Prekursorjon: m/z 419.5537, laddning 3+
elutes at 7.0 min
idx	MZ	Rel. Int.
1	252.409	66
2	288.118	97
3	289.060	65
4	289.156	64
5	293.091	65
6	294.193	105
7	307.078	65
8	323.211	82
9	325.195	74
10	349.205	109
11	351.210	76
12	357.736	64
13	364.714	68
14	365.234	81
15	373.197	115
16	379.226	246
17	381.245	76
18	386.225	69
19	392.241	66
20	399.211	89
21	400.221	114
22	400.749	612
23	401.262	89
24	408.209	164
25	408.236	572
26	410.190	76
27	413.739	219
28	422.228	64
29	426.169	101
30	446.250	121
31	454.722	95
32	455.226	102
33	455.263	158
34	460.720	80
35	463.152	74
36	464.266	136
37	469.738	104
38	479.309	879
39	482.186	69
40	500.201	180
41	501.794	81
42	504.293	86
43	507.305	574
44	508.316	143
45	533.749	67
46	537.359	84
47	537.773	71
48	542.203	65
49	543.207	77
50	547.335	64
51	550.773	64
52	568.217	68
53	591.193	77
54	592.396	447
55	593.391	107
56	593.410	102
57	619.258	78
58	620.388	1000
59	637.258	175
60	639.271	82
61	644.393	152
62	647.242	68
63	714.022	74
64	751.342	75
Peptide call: RPPGVLHC[+47.9847]TTK, probability 90%
PTMs: trioxidation on C8 | Formula: C52H89N17O17S | Monoisotopic mass: 1255.6343 Da | Mass error: +3.9 ppm | Matched intensity: 49% | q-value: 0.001 | Species: Homo sapiens
What each peak is: 349.205 (y3), 351.210 (b3), 379.226 (b7++), 408.236 (b4), 454.722 (b8++), 455.226 (b8++ iso1), 479.309 (a5), 482.186 (y4-H2O), 500.201 (y4), 504.293 (internal-PGVLH), 507.305 (b5), 550.773 (y10++), 592.396 (a6), 619.258 (y5-H2O), 620.388 (b6), 637.258 (y5)

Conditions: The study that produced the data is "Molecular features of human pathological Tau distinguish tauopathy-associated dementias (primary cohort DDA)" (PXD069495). Species of origin: Homo sapiens. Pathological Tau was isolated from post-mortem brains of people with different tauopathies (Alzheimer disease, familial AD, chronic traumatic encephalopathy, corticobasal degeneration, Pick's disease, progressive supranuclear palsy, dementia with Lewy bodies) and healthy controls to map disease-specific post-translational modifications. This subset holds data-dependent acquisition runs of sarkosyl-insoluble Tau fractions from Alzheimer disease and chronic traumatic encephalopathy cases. Conditions of this sample: material: cerebral cortex; clinical group: chronic traumatic encephalopathy; extract: sarkosyl-insoluble fraction. Digestion enzyme: trypsin. The experiment used timsTOF Pro as its mass spectrometer.